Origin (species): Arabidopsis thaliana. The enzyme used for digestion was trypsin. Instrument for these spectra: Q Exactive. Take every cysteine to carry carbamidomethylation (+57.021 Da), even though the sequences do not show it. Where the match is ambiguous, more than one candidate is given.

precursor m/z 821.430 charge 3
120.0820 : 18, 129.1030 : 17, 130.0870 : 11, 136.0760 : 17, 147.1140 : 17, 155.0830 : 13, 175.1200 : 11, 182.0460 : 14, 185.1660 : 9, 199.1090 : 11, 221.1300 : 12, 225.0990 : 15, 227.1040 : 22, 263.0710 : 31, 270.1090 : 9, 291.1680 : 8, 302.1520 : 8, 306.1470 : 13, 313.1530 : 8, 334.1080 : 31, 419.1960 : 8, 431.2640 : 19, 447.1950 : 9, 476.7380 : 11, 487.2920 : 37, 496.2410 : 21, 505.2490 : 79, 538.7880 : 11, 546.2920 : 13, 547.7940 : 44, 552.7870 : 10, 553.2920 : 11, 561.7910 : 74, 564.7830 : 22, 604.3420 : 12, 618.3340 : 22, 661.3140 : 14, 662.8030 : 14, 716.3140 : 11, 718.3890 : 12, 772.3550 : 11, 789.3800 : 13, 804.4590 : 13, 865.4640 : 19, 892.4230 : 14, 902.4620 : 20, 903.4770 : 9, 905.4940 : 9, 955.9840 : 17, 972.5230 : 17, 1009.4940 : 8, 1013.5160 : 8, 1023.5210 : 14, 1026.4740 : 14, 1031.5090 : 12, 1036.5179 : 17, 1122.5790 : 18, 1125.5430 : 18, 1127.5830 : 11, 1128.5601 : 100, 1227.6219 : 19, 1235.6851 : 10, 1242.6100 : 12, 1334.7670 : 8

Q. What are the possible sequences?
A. HSFTIHTGAGLIVPEIQDDGQVK - firm, 99%

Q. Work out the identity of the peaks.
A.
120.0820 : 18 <imm(F)>, 129.1030 : 17 <y1-H2O+>, 130.0870 : 11 <y1-NH3+>, 136.0760 : 17 <unknown>, 147.1140 : 17 <y1+>, 155.0830 : 13 <unknown>, 175.1200 : 11 <unknown>, 182.0460 : 14 <unknown>, 185.1660 : 9 <unknown>, 199.1090 : 11 <int PE-CO>, 221.1300 : 12 <unknown>, 225.0990 : 15 <b2+>, 227.1040 : 22 <int PE>, 263.0710 : 31 <unknown>, 270.1090 : 9 <unknown>, 291.1680 : 8 <unknown>, 302.1520 : 8 <unknown>, 306.1470 : 13 <unknown>, 313.1530 : 8 <unknown>, 334.1080 : 31 <unknown>, 419.1960 : 8 <unknown>, 431.2640 : 19 <y4+>, 447.1950 : 9 <unknown>, 476.7380 : 11 <b9++>, 487.2920 : 37 <unknown>, 496.2410 : 21 <b10-H2O++>, 505.2490 : 79 <b10++>, 538.7880 : 11 <unknown>, 546.2920 : 13 <y5+>, 547.7940 : 44 <unknown>, 552.7870 : 10 <b11-H2O++>, 553.2920 : 11 <b11-H2O++ M+1>, 561.7910 : 74 <b11++>, 564.7830 : 22 <y10++>, 604.3420 : 12 <unknown>, 618.3340 : 22 <b12++>, 661.3140 : 14 <y6+>, 662.8030 : 14 <unknown>, 716.3140 : 11 <unknown>, 718.3890 : 12 <unknown>, 772.3550 : 11 <y7-NH3+>, 789.3800 : 13 <y7+>, 804.4590 : 13 <unknown>, 865.4640 : 19 <unknown>, 892.4230 : 14 <unknown>, 902.4620 : 20 <y8+>, 903.4770 : 9 <unknown>, 905.4940 : 9 <unknown>, 955.9840 : 17 <unknown>, 972.5230 : 17 <unknown>, 1009.4940 : 8 <b10+>, 1013.5160 : 8 <unknown>, 1023.5210 : 14 <unknown>, 1026.4740 : 14 <unknown>, 1031.5090 : 12 <y9+>, 1036.5179 : 17 <b20-NH3++>, 1122.5790 : 18 <b11+>, 1125.5430 : 18 <unknown>, 1127.5830 : 11 <unknown>, 1128.5601 : 100 <y10+>, 1227.6219 : 19 <y11+>, 1235.6851 : 10 <unknown>, 1242.6100 : 12 <unknown>, 1334.7670 : 8 <unknown>

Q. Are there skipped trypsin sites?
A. No, none.